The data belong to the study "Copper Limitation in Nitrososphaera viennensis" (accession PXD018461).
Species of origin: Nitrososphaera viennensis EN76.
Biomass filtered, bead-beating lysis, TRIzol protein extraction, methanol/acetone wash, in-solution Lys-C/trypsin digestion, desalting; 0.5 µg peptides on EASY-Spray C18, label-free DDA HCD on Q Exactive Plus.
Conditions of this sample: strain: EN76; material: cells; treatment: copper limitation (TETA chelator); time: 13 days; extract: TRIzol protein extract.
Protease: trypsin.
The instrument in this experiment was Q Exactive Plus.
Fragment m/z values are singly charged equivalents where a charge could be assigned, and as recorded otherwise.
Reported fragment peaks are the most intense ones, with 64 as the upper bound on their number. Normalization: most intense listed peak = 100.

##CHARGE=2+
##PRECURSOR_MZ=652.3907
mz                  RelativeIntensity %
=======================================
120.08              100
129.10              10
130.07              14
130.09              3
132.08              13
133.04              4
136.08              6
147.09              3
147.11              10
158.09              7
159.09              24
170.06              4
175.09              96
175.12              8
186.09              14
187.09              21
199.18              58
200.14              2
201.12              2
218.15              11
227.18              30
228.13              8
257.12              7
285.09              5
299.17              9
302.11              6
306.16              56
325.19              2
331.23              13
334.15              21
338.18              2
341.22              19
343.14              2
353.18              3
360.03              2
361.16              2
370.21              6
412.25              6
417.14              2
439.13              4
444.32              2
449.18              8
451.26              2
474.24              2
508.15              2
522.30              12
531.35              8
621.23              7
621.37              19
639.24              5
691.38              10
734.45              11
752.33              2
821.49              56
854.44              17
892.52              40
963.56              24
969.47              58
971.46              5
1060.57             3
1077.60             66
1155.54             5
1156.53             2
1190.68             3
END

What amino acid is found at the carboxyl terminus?
The residue is arginine (R).

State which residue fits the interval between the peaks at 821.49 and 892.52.
Taking the difference yields 71.03, in agreement with alanine (A), residue mass 71.04.

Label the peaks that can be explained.
y1 at 175.12; y2 at 338.18; y3 at 451.26; y4 at 522.30; y5 at 621.37; y6 at 734.45; y7 at 821.49; y8 at 892.52; y9 at 963.56; y10 at 1077.60; y11 at 1190.68; b2 at 227.18; b3 at 341.22; b4 at 412.25; y1-NH3 at 158.09; y10-NH3 at 1060.57; a2 at 199.18; internal NAA at 257.12; internal LNA at 299.17; internal LNAA at 370.21; immonium Y at 136.08

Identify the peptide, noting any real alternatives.
#1 ILNAASIVALYR, near certain